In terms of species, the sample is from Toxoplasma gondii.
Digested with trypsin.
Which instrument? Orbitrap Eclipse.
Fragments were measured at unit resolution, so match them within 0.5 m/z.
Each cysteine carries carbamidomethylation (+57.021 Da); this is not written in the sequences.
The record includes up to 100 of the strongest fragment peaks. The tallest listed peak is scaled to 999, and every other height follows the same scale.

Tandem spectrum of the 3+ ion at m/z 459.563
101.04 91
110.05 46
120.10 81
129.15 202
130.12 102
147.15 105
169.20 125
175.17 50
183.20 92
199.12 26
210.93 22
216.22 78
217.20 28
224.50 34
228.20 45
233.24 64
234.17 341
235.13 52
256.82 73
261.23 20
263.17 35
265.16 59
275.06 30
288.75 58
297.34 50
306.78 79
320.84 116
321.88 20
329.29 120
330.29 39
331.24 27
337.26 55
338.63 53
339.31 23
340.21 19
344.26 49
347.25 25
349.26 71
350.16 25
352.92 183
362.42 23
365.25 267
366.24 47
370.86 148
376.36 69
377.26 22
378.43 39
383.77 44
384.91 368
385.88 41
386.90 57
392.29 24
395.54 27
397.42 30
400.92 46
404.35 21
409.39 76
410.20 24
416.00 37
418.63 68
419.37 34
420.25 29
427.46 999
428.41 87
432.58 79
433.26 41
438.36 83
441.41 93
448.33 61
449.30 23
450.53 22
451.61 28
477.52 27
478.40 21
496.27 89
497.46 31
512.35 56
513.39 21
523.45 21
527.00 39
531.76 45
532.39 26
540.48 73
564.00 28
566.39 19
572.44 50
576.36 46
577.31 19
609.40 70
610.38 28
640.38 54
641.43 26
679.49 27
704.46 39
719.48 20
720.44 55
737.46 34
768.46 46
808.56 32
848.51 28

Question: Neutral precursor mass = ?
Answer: Applying (m/z − 1.00728) × 3 yields 1375.667 Da.

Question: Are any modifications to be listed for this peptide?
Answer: Yes, it bears oxidation on M4.

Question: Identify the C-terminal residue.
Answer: Lysine, symbol K.

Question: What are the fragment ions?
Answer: 147.15: y1 | 234.17: y2 | 349.26: y3 | 496.27: y4 | 609.40: y5 | 737.46: y6 | 228.20: b2 | 365.25: b3 | 183.20: b3²⁺ | 512.35: b4 | 640.38: b5 | 320.84: b5²⁺ | 768.46: b6 | 384.91: b6²⁺ | 441.41: b7²⁺ | 129.15: a1 or y1-H2O | 110.05: H immonium | 120.10: F immonium | 350.16: y3 M+1 | 366.24: b3 M+1 | 497.46: y4 M+1 | 513.39: b4 M+1 | 610.38: y5 M+1 | 641.43: b5 M+1

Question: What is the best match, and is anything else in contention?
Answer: RAHM[+15.9949]QQLFDSK
Probability: 0.99
Other contenders: none close